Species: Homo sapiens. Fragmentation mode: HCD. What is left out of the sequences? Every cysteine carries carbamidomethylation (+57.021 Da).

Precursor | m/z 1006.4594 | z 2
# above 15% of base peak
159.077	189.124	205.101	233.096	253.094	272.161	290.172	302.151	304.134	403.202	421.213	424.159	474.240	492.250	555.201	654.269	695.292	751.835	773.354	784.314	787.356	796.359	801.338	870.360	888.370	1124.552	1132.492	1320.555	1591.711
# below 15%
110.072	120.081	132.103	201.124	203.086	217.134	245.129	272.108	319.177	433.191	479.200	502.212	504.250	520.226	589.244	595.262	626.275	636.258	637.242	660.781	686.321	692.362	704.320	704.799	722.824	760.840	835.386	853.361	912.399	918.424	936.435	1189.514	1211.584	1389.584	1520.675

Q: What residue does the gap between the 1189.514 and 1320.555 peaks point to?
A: Peak-to-peak difference 131.041; matches methionine (M), residue mass 131.040.

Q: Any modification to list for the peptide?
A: No, there is none to report.

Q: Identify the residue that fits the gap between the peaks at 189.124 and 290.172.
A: The match is threonine (T): gap 101.048, residue mass 101.048.

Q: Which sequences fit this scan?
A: HDGNMVFSPFGMSLAMTGL
Chance of being right: 99%

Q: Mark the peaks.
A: 110.072 imm(H), 120.081 imm(F), 132.103 y1, 159.077 internal-TG, 189.124 y2, 201.124 internal-SL, 203.086 internal-AM, 205.101 internal-MT-CO, 217.134 internal-PF-CO, 233.096 internal-MT, 245.129 internal-PF, 253.094 b2, 272.161 y3-H2O, 290.172 y3, 302.151 internal-PFG, 304.134 internal-AMT, 403.202 y4-H2O, 421.213 y4, 424.159 b4, 433.191 internal-PFGM, 474.240 y5-H2O, 492.250 y5, 520.226 internal-PFGMS, 555.201 b5, 595.262 b11^2, 626.275 a6, 636.258 b6-H2O, 637.242 b6-NH3, 654.269 b6, 660.781 b12^2, 692.362 y7, 695.292 b13-H2O^2, 751.835 b14-H2O^2, 760.840 b14^2, 784.314 b7-NH3, 787.356 b15-H2O^2, 796.359 b15^2, 801.338 b7, 853.361 b16-NH3^2, 870.360 b8-H2O, 888.370 b8, 912.399 b17^2, 1124.552 y11, 1132.492 b10, 1189.514 b11, 1211.584 y12, 1320.555 b12, 1389.584 b13-H2O, 1520.675 b14, 1591.711 b15

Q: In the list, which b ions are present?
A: b2, b4, b5, b6, b7, b8, b10, b11, b12, b14, b15 and b17.